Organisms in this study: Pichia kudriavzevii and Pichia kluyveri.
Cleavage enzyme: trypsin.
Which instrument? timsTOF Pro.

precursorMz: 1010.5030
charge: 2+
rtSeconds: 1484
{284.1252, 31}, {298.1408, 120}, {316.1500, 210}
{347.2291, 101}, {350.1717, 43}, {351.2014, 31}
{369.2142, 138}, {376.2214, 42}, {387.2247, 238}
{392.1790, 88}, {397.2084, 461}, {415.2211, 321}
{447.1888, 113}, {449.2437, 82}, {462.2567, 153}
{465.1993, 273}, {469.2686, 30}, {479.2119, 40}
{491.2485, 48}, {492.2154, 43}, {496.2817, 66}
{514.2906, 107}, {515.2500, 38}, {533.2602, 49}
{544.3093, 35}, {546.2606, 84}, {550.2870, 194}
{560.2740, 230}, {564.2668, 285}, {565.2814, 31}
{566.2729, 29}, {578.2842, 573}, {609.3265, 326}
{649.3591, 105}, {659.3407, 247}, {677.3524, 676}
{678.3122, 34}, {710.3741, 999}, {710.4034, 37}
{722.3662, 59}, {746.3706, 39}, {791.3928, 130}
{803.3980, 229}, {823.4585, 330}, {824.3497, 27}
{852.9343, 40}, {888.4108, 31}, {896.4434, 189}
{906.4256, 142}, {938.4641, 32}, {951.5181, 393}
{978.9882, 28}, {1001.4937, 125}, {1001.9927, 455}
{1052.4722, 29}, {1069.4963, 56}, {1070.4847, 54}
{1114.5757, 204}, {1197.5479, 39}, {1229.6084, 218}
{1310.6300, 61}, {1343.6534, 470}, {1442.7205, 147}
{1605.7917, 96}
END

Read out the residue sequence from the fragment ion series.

The neutral mass is 2018.991 Da for the 2+ precursor at m/z 1010.5030.

y ladder from the C-terminus, baseline water + proton = 19.018:
y 347.2291: +328.2113 = a gap of unknown composition
y 462.2567: +115.0276 = D
y 609.3265: +147.0698 = F
y 710.3741: +101.0476 = T
y 823.4585: +113.0844 = L/I
y 951.5181: +128.0596 = Q
y 1114.5757: +163.0576 = Y
y 1229.6084: +115.0327 = D
y 1343.6534: +114.0450 = N
y 1442.7205: +99.0671 = V
y 1605.7917: +163.0712 = Y
Gap from the last y ion to MH+: 414.21 = a gap of unknown composition

b ions read from the N-terminal end; the starting point is a proton (1.007):
b 316.1500: +315.1427 = a gap of unknown composition
b 415.2211: +99.0711 = V
b 578.2842: +163.0631 = Y
b 677.3524: +99.0682 = V
b 791.3928: +114.0404 = N
b 906.4256: +115.0328 = D
b 1069.4963: +163.0707 = Y
b 1197.5479: +128.0516 = Q
b 1310.6300: +113.0821 = L/I

These singly charged ions give only part of the sequence: <gap 315.1427>VYVNDYQLTFD<gap 328.2113>. Any L could be I.

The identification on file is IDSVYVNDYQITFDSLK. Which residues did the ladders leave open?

IDS accounts for the 315.1427 gap (calc. 315.143).
SLK accounts for the 328.2113 gap (calc. 328.211).
Peptide mass: 2018.984 Da (calculated).

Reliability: almost certain
Identified fragments: b3-18 = 298.1408, b3 = 316.1500, y3 = 347.2291, int(SVY) = 350.1717, a4 = 387.2247, b4-18 = 397.2084, b4 = 415.2211, int(SVYV) = 449.2437, y4 = 462.2567, int(DSVY) = 465.1993, a5 = 550.2870, b5-18 = 560.2740, b5 = 578.2842, y5 = 609.3265, a6 = 649.3591, b6-18 = 659.3407, b6 = 677.3524, y6 = 710.3741, b7 = 791.3928, y13(2+) = 803.3980, y7 = 823.4585, y14(2+) = 852.9343, b8-18 = 888.4108, y15(2+) = 896.4434, b8 = 906.4256, y8 = 951.5181, parent-18(2+) = 1001.4937, parent-17(2+) = 1001.9927, b9-17 = 1052.4722, b9 = 1069.4963, y9 = 1114.5757, b10 = 1197.5479, y10 = 1229.6084, b11 = 1310.6300, y11 = 1343.6534, y12 = 1442.7205, y13 = 1605.7917